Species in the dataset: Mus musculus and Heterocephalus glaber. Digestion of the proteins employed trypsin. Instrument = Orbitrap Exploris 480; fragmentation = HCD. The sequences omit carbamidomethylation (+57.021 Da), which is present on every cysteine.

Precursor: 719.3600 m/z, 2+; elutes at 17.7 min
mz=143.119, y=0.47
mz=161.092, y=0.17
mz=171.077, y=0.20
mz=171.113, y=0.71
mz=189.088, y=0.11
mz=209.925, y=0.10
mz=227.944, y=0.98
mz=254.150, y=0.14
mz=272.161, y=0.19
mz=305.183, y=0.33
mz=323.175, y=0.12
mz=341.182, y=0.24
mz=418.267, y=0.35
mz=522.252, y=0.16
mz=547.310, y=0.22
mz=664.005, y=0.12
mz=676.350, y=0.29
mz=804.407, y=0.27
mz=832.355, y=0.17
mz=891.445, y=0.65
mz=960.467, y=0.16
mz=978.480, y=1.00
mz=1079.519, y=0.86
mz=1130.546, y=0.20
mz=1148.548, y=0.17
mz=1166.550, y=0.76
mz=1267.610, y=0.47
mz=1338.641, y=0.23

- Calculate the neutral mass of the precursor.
  Result 1436.705 Da; calc: (m/z − 1.00728) × 2.

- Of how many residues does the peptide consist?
  It has 14 residues.

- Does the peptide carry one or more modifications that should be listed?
  Nope.

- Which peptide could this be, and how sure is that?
  VATSTSSQEELGTK
Assignment confidence: confident

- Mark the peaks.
  143.119 -> a2, 161.092 -> internal-TS-28, 171.077 -> internal-TS-18, 171.113 -> b2, 189.088 -> internal-TS, 254.150 -> b3-18, 272.161 -> b3, 305.183 -> y3, 341.182 -> b4-18, 418.267 -> y4, 547.310 -> y5, 676.350 -> y6, 804.407 -> y7, 891.445 -> y8, 960.467 -> y9-18, 978.480 -> y9, 1079.519 -> y10, 1148.548 -> y11-18, 1166.550 -> y11, 1267.610 -> y12, 1338.641 -> y13

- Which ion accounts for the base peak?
  The signal at m/z 978.480 corresponds to y9, namely the last 9 residues (SSQEELGTK), charge 1+.

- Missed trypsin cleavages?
  The peptide contains none.

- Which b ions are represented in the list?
  b2 and b3.